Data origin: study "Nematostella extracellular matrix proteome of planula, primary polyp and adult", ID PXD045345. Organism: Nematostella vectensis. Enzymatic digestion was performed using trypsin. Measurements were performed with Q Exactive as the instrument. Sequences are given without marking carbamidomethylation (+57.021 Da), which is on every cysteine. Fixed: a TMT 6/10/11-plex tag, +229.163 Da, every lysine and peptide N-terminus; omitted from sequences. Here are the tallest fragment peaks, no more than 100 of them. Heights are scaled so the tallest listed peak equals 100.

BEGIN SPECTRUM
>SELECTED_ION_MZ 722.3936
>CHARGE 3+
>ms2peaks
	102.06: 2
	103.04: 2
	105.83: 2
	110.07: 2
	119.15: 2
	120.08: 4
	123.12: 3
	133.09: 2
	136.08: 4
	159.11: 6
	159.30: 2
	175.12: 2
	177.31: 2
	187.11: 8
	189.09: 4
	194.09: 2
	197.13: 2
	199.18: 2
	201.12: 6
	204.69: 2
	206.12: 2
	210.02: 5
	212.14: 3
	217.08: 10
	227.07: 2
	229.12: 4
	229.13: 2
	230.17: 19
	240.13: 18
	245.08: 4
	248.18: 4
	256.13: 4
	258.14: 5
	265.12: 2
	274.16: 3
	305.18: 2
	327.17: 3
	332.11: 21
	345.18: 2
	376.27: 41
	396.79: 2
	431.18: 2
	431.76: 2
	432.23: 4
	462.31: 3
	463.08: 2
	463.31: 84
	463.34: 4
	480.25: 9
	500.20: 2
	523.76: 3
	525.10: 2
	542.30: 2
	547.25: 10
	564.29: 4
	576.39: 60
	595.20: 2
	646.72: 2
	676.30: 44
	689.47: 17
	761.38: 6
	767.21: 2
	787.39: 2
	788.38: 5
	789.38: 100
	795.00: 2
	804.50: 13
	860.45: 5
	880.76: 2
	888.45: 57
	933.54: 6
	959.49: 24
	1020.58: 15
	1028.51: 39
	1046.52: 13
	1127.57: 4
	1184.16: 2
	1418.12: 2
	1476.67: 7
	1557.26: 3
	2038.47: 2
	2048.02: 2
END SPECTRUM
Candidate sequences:
- SDDEIVASVSEDILSK (99%)
PTMs: only the fixed ones; Precursor error: +3.4 ppm; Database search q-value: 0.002; Source protein: Dynein axonemal heavy chain 7 (NEMVEDRAFT_v1g161999, A7RRR2); Location: 3661-3676; Protein's organism: Nematostella vectensis; Observed mass: 2164.159 Da; Order not shown by the fragments: S1-D2
Explained peaks: 789.38 -> b5; 463.31 -> y2; 576.39 -> y3; 888.45 -> b6; 676.30 -> b4; 376.27 -> y1; 1028.51 -> b8-H2O; 959.49 -> b7; 332.11 -> internal SED; 230.17 -> cleaved tag; 240.13 -> internal VAS-H2O; 689.47 -> y4; 1020.58 -> y7; 804.50 -> y5; 1046.52 -> b8; 547.25 -> b3; 217.08 -> internal SE; 187.11 -> internal SV; 1476.67 -> b12; 159.11 -> internal SV-CO; 933.54 -> y6; 201.12 -> internal LS; 761.38 -> a5; 258.14 -> internal VAS; 860.45 -> a6; 229.12 -> internal DI; 245.08 -> internal DE; 189.09 -> internal SE-CO; 1127.57 -> b9-H2O; 432.23 -> b2; 345.18 -> internal ASVS; 102.06 -> imm. E; 431.18 -> internal VSED; 227.07 -> internal DE-H2O